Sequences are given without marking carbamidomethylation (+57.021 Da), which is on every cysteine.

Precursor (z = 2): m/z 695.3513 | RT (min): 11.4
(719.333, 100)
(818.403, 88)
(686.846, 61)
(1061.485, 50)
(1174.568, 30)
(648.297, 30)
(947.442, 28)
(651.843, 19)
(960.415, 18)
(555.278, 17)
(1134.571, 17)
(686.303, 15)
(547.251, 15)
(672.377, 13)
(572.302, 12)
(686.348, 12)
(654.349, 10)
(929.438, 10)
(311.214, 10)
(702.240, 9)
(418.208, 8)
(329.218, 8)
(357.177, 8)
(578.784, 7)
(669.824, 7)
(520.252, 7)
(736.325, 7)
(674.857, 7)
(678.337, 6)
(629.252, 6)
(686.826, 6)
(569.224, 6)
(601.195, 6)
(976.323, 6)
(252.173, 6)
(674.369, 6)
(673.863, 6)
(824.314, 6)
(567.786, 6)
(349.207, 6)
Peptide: SKLNEVATENER - high, 99%
Error: -1.1 ppm | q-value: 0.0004 | Measured neutral mass: 1388.688 Da
What each peak is:
m/z 311.214: b3-H2O+
m/z 329.218: b3+
m/z 357.177: int LNE
m/z 418.208: y3+
m/z 547.251: y4+
m/z 555.278: b5-NH3+
m/z 572.302: b5+
m/z 578.784: y10-H2O++
m/z 648.297: y5+
m/z 651.843: y11++
m/z 654.349: b6-NH3+
m/z 686.348: precursor-H2O++
m/z 686.846: precursor-NH3++
m/z 719.333: y6+
m/z 818.403: y7+
m/z 929.438: y8-H2O+
m/z 947.442: y8+
m/z 1061.485: y9+
m/z 1174.568: y10+

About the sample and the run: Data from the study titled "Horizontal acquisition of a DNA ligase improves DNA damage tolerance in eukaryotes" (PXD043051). Taxon: Adineta vaga. Experimental condition: material: whole animal soluble protein extract. Digest: trypsin. Acquisition instrument: timsTOF Pro.